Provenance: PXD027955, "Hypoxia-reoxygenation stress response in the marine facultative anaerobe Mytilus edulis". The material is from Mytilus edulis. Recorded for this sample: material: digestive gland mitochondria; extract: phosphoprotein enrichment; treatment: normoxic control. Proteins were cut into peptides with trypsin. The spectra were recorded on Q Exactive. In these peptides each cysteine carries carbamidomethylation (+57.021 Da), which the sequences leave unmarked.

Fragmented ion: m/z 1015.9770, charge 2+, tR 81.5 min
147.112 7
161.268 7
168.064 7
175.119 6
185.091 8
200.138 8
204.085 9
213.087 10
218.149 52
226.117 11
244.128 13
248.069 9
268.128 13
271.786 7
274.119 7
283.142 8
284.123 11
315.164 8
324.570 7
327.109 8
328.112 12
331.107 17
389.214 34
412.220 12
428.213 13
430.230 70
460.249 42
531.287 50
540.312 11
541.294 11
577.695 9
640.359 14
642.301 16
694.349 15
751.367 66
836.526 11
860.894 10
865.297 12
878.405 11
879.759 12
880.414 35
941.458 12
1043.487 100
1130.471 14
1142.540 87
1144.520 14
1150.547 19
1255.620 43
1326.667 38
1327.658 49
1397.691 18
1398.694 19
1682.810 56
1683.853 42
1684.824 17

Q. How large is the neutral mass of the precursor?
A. A neutral mass of 2029.939 Da follows from (m/z − 1.00728) × 2.

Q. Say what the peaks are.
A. {"147.112": "y1", "218.149": "y2", "389.214": "y4", "460.249": "y5", "531.287": "y6", "694.349": "y7", "751.367": "y8", "880.414": "y9", "1043.487": "y10", "1142.540": "y11", "1255.620": "y12", "1326.667": "y13", "1397.691": "y14", "1682.810": "y17", "200.138": "y2-H2O", "315.164": "y3-NH3", "331.107": "b3-H2O", "185.091": "internal PS", "226.117": "internal TAA-H2O", "244.128": "internal TAA", "248.069": "internal SC", "428.213": "internal PSTAA", "541.294": "internal PSTAAL", "1398.694": "y14 M+1"}

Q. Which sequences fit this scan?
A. TSCPSTAALVYEGYAAGNAK
How sure: firm, 99%

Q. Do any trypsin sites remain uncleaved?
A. No site was missed.

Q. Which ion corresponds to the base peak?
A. The ion at m/z 1043.487 is y10, corresponding to the last 10 residues (YEGYAAGNAK), charge 1+.

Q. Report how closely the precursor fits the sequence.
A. The computed m/z is 1015.9780; the error is therefore -1.0 ppm.